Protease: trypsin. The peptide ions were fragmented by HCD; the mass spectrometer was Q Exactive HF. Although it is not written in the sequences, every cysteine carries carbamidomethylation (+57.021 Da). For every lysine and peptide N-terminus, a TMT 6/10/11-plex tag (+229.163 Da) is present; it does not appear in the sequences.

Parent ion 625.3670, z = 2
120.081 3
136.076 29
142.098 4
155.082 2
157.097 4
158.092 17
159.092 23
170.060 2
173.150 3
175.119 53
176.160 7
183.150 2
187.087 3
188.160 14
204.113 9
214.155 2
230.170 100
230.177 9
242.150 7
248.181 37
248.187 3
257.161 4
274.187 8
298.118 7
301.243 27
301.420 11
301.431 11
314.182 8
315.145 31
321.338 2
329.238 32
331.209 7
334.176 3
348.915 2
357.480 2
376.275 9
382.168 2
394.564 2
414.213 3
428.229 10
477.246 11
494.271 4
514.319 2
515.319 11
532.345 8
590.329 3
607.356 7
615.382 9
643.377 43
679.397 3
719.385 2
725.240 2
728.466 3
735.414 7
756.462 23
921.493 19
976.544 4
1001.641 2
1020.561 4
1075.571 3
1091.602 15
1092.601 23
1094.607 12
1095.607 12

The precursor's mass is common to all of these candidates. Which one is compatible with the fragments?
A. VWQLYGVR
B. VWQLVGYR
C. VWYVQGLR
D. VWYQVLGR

A, that is, VWQLYGVR. For the b and y ions, the match counts are 12 for A, 9 for B, 5 for C and 5 for D.

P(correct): 0.99
Ions assigned:
ion	m/z
imm(Y)	136.076
internal GV	157.097
y1-NH3+	158.092
imm(W)	159.092
y1+	175.119
internal QL-CO	214.155
tag ion	230.170
internal QL	242.150
y2-NH3+	257.161
y2+	274.187
a1+	301.243
y3-NH3+	314.182
internal WQ	315.145
b1+	329.238
y3+	331.209
internal LYG	334.176
internal WQL	428.229
y4-NH3+	477.246
y4+	494.271
b2+	515.319
y5-NH3+	590.329
y5+	607.356
a3+	615.382
b3+	643.377
a4+	728.466
y6+	735.414
b4+	756.462
y7+	921.493
b6+	976.544